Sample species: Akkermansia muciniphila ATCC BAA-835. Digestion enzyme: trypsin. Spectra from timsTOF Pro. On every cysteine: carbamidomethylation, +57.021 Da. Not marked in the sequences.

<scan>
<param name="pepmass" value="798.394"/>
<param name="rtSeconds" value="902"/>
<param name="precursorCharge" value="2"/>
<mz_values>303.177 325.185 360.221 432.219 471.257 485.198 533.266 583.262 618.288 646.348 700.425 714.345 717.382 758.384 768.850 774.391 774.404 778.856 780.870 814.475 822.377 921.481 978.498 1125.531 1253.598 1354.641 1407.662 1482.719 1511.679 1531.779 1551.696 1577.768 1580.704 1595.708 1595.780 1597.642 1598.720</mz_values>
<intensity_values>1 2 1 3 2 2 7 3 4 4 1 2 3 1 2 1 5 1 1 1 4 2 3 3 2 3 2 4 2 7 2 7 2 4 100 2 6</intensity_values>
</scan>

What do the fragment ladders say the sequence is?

Precursor record: m/z 798.394 | charge 2+ | neutral mass 1594.773 Da.

y series, read from the C-terminus, beginning at water plus a proton (19.018):
y2 303.177: +284.159 = a gap, perhaps Q + R
y3 432.219: +129.042 = E
y4 533.266: +101.047 = T
y5 646.348: +113.082 = L/I
y6 717.382: +71.034 = A
y7 774.404: +57.022 = G
y8 921.481: +147.077 = F
y9 978.498: +57.017 = G
y10 1125.531: +147.033 = M(+15.99)
y11 1253.598: +128.067 = Q
y12 1354.641: +101.043 = T
y ion 1482.719: +128.078 = a gap, perhaps K, or Q, or A + G
From: last y ion; to: whole peptide (MH+); difference: 113.06 = L/I

Starting from a proton (1.007), the b series reads from the N-terminus:
b ion 471.257: +470.250 = residues not identified by this step
b ion 618.288: +147.031 = M(+15.99)
b ion 822.377: +204.089 = a gap, perhaps F + G

The steps fix L{128.078}TQM(ox)GFGALTE{284.159}, where a mass stands for residues that they leave open. L is written for L/I.

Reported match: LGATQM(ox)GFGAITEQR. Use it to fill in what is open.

128.078 Da is GA, whose residues add up to 128.059.
284.159 Da is QR, whose residues add up to 284.160.
Total: 1594.777 Da calculated, 1594.773 Da from the precursor.

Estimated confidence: 99%
Fragment matches: 303.177 y2; 325.185 b4-18; 432.219 y3; 471.257 b5; 533.266 y4; 618.288 b6; 646.348 y5; 717.382 y6; 758.384 b8-64; 774.404 y7; 822.377 b8; 921.481 y8; 978.498 y9; 1125.531 y10; 1253.598 y11; 1354.641 y12; 1407.662 y13-18; 1482.719 y14; 1595.780 p